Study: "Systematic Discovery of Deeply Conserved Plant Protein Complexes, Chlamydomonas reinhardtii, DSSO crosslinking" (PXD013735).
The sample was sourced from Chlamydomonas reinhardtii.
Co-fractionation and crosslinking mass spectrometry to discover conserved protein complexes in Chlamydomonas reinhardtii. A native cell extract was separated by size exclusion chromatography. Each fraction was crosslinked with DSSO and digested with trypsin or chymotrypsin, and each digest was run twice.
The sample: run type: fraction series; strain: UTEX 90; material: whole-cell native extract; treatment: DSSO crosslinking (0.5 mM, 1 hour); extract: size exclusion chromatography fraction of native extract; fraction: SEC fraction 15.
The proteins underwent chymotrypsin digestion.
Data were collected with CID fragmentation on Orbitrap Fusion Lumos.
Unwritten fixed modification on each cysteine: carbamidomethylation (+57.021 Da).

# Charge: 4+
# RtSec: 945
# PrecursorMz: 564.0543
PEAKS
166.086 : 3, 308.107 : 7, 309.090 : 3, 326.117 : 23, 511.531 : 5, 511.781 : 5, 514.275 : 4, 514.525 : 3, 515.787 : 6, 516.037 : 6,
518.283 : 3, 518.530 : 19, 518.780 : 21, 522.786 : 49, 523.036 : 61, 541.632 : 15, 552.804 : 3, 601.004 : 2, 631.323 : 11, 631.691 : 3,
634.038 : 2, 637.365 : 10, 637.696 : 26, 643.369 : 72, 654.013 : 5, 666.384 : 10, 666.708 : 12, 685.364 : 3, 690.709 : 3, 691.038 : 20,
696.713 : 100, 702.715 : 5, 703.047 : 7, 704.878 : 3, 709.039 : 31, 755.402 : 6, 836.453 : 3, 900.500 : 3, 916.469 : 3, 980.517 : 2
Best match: KKVCDLTGKKRNKANSVCF
Chance of being right: 90%
Protein's organism: Chlamydomonas reinhardtii
Neutral mass: 2252.188 Da
Peak assignments:
ion	m/z
b18+++	696.713
b17+++	643.369
y18+++	709.039
y2	326.117
y14+++	541.632
b5	631.323
y2-H2O	308.107
y13++	755.402
b9++	515.787
y12++	704.878
y1	166.086